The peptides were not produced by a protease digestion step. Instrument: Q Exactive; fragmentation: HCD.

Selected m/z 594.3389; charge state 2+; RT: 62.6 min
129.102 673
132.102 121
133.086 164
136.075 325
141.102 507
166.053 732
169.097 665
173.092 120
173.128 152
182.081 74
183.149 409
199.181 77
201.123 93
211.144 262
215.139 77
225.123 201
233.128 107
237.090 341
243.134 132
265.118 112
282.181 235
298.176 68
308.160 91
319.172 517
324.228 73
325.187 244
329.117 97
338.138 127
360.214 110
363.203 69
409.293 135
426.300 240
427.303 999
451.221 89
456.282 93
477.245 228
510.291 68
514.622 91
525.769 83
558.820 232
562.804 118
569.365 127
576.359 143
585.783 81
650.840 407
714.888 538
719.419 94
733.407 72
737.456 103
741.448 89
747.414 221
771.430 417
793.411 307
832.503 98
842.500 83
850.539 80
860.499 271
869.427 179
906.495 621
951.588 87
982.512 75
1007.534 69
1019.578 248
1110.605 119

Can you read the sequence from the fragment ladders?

Given a precursor m/z of 594.3389 and a charge of 2+, the neutral mass equals 1186.663 Da.

Stepping through the y ions from the C-terminus, beginning from water plus a proton (19.018):
y1 166.053: +147.035 = M(+15.99)
y2 237.090: +71.037 = A
y3 338.138: +101.048 = T
y4 451.221: +113.083 = L/I
y(n) 793.411: +342.190 = a gap (could be R + W, in either order)
y(n) 906.495: +113.084 = L/I
y(n) 1019.578: +113.083 = L/I
From the last y ion to the intact peptide (MH+): 168.09 = a gap (could be A + P, in either order)

b series read N-terminus first; origin at a proton (1.007):
b2 169.097: +168.090 = a gap (could be A + P, in either order)
b3 282.181: +113.084 = L/I
b5 510.291: +228.110 = a gap (could be D + L/I, or E + V, or M + P, in either order)
b7 737.456: +227.165 = a gap (could be K + V, in either order)
b8 850.539: +113.083 = L/I
b9 951.588: +101.049 = T
From the last b ion to the whole peptide (MH+ - H2O): 218.07 = a gap (could be A + M(+15.99), or M + S, in either order)

Across the two ladders, b 510.291 to the complement of y 793.411: 115.02 = D

So far the sequence reads [168.090 Da]LLD[227.165 Da]LTAM(+15.99), with masses in place of the unread parts. I and L are not distinguished.

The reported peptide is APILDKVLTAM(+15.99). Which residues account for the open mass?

Gap 168.090 -> AP (168.090)
Gap 227.165 -> KV (227.163)
The peptide's calculated mass is 1186.663 Da.

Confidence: confident
Peak identities:
166.053 y1
169.097 b2
906.495 y8
141.102 a2
237.090 y2
793.411 y7
1019.578 y9
282.181 b3
558.820 y10 2+
338.138 y3
173.092 y2-CH4SO
737.456 b7
456.282 internal LDKV
451.221 y4
951.588 b9
842.500 y8-CH4SO
850.539 b8
324.228 internal PIL
510.291 b5